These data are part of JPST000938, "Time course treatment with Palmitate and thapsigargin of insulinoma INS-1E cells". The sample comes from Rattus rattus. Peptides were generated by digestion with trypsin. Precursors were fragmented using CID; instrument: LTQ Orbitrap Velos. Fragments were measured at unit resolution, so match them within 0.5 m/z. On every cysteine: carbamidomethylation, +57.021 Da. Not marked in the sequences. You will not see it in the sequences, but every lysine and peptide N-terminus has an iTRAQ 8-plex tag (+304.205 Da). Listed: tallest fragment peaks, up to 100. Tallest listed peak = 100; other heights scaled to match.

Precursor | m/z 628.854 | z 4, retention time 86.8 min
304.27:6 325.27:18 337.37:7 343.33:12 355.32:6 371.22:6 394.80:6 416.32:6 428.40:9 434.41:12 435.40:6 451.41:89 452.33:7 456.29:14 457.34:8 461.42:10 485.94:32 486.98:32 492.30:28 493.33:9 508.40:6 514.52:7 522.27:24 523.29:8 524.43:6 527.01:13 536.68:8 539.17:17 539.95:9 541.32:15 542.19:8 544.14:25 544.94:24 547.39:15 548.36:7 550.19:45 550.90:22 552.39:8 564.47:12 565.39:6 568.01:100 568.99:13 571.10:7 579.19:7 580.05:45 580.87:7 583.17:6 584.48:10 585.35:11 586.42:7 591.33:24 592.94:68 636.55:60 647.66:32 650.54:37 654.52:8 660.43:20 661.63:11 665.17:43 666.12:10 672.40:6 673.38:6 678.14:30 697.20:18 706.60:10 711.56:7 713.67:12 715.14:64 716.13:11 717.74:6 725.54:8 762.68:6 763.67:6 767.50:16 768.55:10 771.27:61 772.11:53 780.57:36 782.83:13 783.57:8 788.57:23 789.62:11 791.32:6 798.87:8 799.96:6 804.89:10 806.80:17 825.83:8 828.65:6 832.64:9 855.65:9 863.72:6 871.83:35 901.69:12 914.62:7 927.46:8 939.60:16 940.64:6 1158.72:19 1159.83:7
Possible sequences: no reliable match
Observed mass: 2511.387 Da